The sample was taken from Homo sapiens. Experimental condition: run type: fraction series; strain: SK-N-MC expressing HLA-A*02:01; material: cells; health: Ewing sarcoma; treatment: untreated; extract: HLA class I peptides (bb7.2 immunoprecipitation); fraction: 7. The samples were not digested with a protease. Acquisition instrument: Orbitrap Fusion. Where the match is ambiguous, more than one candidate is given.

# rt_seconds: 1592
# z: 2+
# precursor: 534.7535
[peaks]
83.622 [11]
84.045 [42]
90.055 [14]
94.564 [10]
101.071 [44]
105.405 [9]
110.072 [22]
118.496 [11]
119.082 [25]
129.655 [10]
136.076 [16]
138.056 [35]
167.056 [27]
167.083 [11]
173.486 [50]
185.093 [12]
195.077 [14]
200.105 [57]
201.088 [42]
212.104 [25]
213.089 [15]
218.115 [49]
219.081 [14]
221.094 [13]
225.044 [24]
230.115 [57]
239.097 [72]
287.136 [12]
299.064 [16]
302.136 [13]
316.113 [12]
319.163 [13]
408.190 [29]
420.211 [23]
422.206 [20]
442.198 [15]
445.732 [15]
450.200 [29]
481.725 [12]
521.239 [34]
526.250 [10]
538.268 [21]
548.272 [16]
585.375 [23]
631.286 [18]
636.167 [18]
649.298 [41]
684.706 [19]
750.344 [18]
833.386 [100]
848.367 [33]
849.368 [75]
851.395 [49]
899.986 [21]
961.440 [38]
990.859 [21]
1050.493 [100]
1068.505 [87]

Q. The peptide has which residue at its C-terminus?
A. Alanine (A).

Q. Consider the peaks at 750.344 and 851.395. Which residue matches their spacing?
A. The peaks are 101.051 apart, matching threonine (T) with residue mass 101.048.

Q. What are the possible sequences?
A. TQGYAQTTQA
Est. probability: 99%

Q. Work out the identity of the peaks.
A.
- 84.05: Imm-Q-NH3
- 90.06: y1
- 101.07: Imm-Q
- 136.08: Imm-Y
- 200.11: y2-H2O
- 201.09: y2-NH3
- 212.10: b2-H2O
- 213.09: b2-NH3
- 218.12: y2
- 230.12: b2
- 287.14: b3
- 302.14: y3-NH3
- 319.16: y3
- 420.21: y4
- 422.21: a4
- 450.20: b4
- 521.24: b5
- 548.27: y5
- 631.29: b6-H2O
- 649.30: b6
- 750.34: b7
- 833.39: b8-H2O
- 851.40: b8
- 961.44: b9-H2O
- 1068.51: precursor

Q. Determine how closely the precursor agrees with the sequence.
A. Expected m/z 534.7515; deviation +3.8 ppm.

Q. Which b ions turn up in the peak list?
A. b2, b3, b4, b5, b6, b7 and b8.